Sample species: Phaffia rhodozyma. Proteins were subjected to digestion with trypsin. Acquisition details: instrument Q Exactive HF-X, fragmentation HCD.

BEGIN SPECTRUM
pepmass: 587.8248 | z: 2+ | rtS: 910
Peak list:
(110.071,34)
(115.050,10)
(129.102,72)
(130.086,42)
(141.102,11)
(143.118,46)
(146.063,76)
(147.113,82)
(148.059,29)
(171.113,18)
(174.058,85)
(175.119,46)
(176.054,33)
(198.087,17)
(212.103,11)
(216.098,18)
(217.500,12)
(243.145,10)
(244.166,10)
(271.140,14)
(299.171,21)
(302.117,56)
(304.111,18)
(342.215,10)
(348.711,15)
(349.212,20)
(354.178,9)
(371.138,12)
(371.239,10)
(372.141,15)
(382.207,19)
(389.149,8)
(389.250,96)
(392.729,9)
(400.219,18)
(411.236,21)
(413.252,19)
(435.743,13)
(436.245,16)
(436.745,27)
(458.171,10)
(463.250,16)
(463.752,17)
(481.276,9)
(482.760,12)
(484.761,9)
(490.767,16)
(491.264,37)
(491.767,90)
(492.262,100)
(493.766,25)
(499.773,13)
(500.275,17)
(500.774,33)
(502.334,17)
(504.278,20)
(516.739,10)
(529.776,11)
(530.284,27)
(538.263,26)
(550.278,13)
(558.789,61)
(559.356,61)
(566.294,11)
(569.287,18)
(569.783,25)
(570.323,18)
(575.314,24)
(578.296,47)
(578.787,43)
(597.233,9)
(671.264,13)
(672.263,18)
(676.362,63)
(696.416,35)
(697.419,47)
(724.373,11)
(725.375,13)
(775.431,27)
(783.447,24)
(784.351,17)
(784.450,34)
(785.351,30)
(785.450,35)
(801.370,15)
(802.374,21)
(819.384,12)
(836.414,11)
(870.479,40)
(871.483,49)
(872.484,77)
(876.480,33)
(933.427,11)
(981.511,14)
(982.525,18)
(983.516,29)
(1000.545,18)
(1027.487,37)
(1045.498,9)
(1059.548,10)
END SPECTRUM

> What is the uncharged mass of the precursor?
1173.635 Da [(m/z − 1.00728) × 2].

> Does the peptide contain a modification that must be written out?
Modified: yes (a diglycine remnant of ubiquitin on K9).

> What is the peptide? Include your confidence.
1) GIQTVTADK(+114.04)K (0.99)

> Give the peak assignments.
147.113 -> y(1), 389.250 -> y(2), 504.278 -> y(3), 575.314 -> y(4), 676.362 -> y(5), 775.431 -> y(6), 876.480 -> y(7), 171.113 -> b(2), 299.171 -> b(3), 400.219 -> b(4), 129.102 -> y(1)-H2O, 130.086 -> y(1)-NH3, 371.239 -> y(2)-H2O, 493.766 -> y(8)-H2O++, 382.207 -> b(4)-H2O, 481.276 -> b(5)-H2O, 143.118 -> a(2)

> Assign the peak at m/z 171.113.
The ion b(2) accounts for m/z 171.113: the first 2 residues (GI), charge 1+.

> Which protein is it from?
Protein BIG1 (A0A0F7SST0), residues 297 to 306.

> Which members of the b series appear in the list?
b2, b3 and b4.